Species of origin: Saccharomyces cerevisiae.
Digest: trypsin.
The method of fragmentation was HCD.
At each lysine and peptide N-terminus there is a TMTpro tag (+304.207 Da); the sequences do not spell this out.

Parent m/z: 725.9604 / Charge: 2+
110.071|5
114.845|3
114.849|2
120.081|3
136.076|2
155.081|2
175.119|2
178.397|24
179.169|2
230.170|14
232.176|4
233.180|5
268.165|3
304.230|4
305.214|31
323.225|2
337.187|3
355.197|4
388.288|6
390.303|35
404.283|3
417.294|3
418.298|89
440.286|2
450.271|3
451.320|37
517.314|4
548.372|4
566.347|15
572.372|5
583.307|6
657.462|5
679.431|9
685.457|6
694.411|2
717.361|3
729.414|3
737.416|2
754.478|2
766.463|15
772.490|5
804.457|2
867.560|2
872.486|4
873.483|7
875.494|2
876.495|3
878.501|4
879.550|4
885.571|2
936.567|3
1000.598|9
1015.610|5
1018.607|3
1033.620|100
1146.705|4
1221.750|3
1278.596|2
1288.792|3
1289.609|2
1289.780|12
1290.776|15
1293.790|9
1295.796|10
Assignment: LPGLSIDK (confident)
Chemical formula: C54[13C]14H117N11[15N]4O18 | Intensity explained: 68% | Organism: Saccharomyces cerevisiae | Precursor neutral mass: 1449.906 Da
Matched peaks: {"155.081": "internal PG", "268.165": "internal PGL", "305.214": "whole tag", "355.197": "internal PGLS", "390.303": "a1", "418.298": "b1", "451.320": "y1", "517.314": "y7 2+", "566.347": "y2", "572.372": "b3", "583.307": "internal PGLSID", "657.462": "a4", "679.431": "y3", "685.457": "b4", "754.478": "b5-H2O", "766.463": "y4", "772.490": "b5", "867.560": "b6-H2O", "879.550": "y5", "885.571": "b6", "936.567": "y6", "1000.598": "b7", "1015.610": "y7-H2O", "1033.620": "y7"}